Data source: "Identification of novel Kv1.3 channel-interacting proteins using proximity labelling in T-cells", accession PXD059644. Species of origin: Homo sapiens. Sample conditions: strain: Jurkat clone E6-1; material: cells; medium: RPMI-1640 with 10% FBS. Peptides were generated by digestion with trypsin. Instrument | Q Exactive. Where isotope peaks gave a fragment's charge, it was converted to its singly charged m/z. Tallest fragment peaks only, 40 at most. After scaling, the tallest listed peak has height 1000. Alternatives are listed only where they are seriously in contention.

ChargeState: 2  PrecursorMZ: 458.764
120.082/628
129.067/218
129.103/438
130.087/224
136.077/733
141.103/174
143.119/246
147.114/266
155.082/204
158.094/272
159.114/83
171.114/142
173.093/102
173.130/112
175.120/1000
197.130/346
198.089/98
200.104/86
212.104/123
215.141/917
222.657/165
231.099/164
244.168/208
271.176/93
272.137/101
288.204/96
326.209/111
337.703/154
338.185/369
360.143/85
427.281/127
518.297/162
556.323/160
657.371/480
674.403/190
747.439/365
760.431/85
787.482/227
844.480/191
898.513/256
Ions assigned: 175.120 y1 +R, 288.204 y2 +I, 518.297 y4 +TE, 674.403 y5 +R, 337.703 y5++, 787.482 y6 +I, 158.094 y1-NH3, 271.176 y2-NH3, 657.371 y5-NH3, 215.141 a2
Call: EIRTEIR
Confidence: 0.80
Other candidates: RELTELR 0.15
Neutral mass: 915.513 Da